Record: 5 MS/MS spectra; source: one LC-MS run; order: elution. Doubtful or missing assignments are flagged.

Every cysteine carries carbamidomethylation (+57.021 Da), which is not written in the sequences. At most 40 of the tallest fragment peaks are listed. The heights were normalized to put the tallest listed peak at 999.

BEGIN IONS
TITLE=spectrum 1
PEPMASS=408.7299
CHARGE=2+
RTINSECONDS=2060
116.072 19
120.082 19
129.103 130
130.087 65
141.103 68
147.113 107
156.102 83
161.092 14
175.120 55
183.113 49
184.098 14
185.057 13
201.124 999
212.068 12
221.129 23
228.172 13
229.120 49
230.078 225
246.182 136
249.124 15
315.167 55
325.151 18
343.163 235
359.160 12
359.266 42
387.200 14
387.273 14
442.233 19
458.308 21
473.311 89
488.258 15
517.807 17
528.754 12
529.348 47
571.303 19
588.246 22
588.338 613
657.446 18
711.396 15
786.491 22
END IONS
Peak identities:
m/z 129.103: y1-H2O
m/z 130.087: y1-NH3
m/z 147.113: y1
m/z 201.124: a2
m/z 228.172: y2-H2O
m/z 229.120: b2
m/z 230.078: N(deam)N internal
m/z 246.182: y2
m/z 343.163: IN(deam)N internal
m/z 359.266: y3
m/z 442.233: N(deam)NIV internal
m/z 473.311: y4
m/z 588.338: y5
Peptide: DIN(deam)NIVK
Confidence in the match: likely, 65%
Next best: DINN(deam)IVK (unlikely, 15%); DLN(deam)NIVK (unlikely, 15%)
Precursor neutral mass: 815.445 Da

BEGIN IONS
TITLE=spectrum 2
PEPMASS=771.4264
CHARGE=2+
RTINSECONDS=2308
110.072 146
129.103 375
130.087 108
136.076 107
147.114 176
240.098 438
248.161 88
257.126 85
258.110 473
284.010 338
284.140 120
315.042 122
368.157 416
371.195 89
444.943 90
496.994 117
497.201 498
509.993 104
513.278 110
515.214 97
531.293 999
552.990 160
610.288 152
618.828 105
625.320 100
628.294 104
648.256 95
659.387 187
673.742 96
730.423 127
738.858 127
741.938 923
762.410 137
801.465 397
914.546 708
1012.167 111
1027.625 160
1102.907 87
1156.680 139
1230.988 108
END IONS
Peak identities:
m/z 129.103: y1-H2O
m/z 130.087: y1-NH3
m/z 147.114: y1
m/z 240.098: b2-H2O
m/z 248.161: y2
m/z 257.126: QQ internal
m/z 258.110: b2
m/z 284.140: PW internal
m/z 368.157: b3-H2O
m/z 371.195: QEI internal
m/z 497.201: b4-H2O
m/z 513.278: y4-H2O
m/z 515.214: b4
m/z 531.293: y4
m/z 610.288: b5-H2O
m/z 628.294: b5
m/z 659.387: y5
m/z 730.423: y6
m/z 762.410: prec-H2O^2
m/z 801.465: y7
m/z 914.546: y8
m/z 1027.625: y9
m/z 1156.680: y10
Peptide: Q(deam)QQEILAAKPWTK
Confidence in the match: probable, 90%
Next best: QQ(deam)QEILAAKPWTK (unlikely, 5%)
The doubt is over which residue is modified.
Mods: deamidation on Q1
Formula: C70H112N18O21
Calculated mass: 1540.8249 Da
From protein: COP9 signalosome complex subunit 5 (COPS5, Q92905)
Species: Homo sapiens
Precursor neutral mass: 1540.838 Da
Order not shown by the fragments: Q1-Q2, P10-W11

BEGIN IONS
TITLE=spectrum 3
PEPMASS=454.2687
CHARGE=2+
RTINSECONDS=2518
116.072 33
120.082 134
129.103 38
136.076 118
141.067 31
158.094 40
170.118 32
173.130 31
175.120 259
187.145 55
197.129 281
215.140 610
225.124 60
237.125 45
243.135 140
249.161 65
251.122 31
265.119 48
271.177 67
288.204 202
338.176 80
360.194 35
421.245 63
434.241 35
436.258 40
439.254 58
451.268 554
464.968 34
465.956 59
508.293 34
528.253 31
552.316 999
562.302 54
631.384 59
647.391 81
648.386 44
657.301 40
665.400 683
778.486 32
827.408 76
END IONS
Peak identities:
m/z 136.076: Y immonium
m/z 158.094: y1-NH3
m/z 175.120: y1
m/z 215.140: a2
m/z 225.124: b2-H2O
m/z 237.125: TY-CO internal
m/z 243.135: b2
m/z 265.119: TY internal
m/z 271.177: y2-NH3
m/z 288.204: y2
m/z 434.241: y3-NH3
m/z 439.254: b4-H2O
m/z 451.268: y3
m/z 552.316: y4
m/z 647.391: y5-H2O
m/z 665.400: y5
m/z 778.486: y6
Peptide: Q(deam)LLTYIR
Confidence in the match: confident, 99%
Mods: deamidation on Q1
Formula: C42H70N10O12
Calculated mass: 906.5175 Da
From protein: COP9 signalosome complex subunit 2 (COPS2, P61201)
Species: Homo sapiens
Precursor neutral mass: 906.523 Da
Order not shown by the fragments: none

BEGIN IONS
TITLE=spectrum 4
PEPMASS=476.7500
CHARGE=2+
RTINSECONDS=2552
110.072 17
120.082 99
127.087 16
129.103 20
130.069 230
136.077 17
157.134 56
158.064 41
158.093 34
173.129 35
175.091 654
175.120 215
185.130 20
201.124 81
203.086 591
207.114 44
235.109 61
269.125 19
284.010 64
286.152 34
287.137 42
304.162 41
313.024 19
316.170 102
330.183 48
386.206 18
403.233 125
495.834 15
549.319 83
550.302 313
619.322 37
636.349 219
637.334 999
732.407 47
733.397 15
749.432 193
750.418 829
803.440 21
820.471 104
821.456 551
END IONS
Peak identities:
m/z 120.082: F immonium
m/z 157.134: AL-CO internal
m/z 158.093: y1-NH3
m/z 173.129: LS-CO internal
m/z 175.091: a2
m/z 175.120: y1
m/z 185.130: AL internal
m/z 201.124: LS internal
m/z 203.086: b2
m/z 207.114: SF-CO internal
m/z 235.109: SF internal
m/z 286.152: y2-H2O
m/z 287.137: y2-NH3
m/z 304.162: y2
m/z 316.170: b3
m/z 386.206: y3-NH3
m/z 403.233: y3
m/z 550.302: y4
m/z 619.322: y5-H2O
m/z 637.334: y5
m/z 732.407: y6-H2O
m/z 733.397: y6-NH3
m/z 750.418: y6
m/z 803.440: y7-H2O
m/z 821.456: y7
Peptide: MALSFVQ(deam)R
Confidence in the match: probable, 90%
Mods: deamidation on Q7
Formula: C42H69N11O12S
Calculated mass: 951.4848 Da
From protein: COP9 signalosome complex subunit 1 (GPS1, Q13098)
Species: Homo sapiens
Precursor neutral mass: 951.485 Da
Order not shown by the fragments: none

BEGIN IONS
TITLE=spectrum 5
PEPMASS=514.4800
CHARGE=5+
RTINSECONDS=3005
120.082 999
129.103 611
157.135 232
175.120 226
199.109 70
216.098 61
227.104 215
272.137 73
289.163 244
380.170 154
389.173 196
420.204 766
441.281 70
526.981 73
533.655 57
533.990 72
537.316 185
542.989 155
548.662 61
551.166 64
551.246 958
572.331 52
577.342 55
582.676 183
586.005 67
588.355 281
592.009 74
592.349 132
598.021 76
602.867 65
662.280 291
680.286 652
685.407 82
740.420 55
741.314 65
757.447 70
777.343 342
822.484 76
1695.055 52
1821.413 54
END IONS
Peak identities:
m/z 120.082: F immonium
m/z 157.135: a2
m/z 175.120: y1
m/z 199.109: PE-CO internal
m/z 216.098: TN internal
m/z 227.104: PE internal
m/z 272.137: y2-NH3
m/z 289.163: y2
m/z 380.170: y6-H2O^2
m/z 389.173: y6^2
m/z 420.204: y3
m/z 441.281: b4
m/z 548.662: b14^3
m/z 551.246: y4
m/z 572.331: b5
m/z 662.280: y5-H2O
m/z 680.286: y5
m/z 685.407: b6
m/z 777.343: y6
m/z 822.484: b14^2
Peptide: ALKQMIKINFKLTNFPEMMNR as its M+1 isotope
Confidence in the match: unlikely, 35%
Next best: ALKQMIKIN(deam)FKLTNFPEMMNR (unlikely, 25%); ALKQMIKINFKLTN(deam)FPEMMNR (unlikely, 25%)
From protein: COP9 signalosome complex subunit 2 (COPS2, P61201)
Species: Homo sapiens
Precursor neutral mass: 2567.364 Da (M+1 peak)

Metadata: Organism(s): Homo sapiens. enzyme=trypsin. Peptide fragmentation: HCD.